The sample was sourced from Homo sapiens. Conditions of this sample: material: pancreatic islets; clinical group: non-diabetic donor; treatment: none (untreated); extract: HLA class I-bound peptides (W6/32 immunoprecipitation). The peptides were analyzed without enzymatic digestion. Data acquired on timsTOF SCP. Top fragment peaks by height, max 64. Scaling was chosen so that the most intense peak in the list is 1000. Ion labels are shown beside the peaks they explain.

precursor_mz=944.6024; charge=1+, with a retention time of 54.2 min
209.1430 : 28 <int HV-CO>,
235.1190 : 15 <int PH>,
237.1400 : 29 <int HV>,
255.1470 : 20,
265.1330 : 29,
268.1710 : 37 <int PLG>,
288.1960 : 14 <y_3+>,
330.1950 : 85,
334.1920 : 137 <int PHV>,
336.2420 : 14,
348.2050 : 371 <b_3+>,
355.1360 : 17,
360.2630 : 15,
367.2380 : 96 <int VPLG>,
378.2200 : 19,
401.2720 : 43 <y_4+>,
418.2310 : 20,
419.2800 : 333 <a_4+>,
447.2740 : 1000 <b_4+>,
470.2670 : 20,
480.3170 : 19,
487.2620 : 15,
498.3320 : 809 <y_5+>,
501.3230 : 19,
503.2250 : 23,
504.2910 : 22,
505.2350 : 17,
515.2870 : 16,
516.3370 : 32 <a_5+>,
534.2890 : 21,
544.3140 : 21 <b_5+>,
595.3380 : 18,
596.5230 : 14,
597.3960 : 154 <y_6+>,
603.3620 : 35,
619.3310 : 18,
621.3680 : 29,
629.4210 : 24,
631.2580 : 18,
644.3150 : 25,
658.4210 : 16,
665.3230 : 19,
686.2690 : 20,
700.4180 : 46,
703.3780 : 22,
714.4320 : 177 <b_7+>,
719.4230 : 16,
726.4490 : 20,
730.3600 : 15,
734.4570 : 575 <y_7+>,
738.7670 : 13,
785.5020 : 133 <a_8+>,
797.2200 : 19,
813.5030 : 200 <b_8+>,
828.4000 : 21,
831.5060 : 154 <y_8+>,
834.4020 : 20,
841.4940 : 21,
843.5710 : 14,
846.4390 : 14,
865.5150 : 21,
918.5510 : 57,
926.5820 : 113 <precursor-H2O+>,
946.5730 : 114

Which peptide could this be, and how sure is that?
LPHVPLGVI
Assignment confidence: 0.99
Alternative assignments: -

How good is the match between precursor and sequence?
The theoretical m/z is 944.5928, which gives an error of +10.2 ppm.

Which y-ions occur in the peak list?
y3, y4, y5, y6, y7 and y8.

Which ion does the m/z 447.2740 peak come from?
The peak at m/z 447.2740 is the ion b_4+, which here means the first 4 residues (LPHV), charge 1+.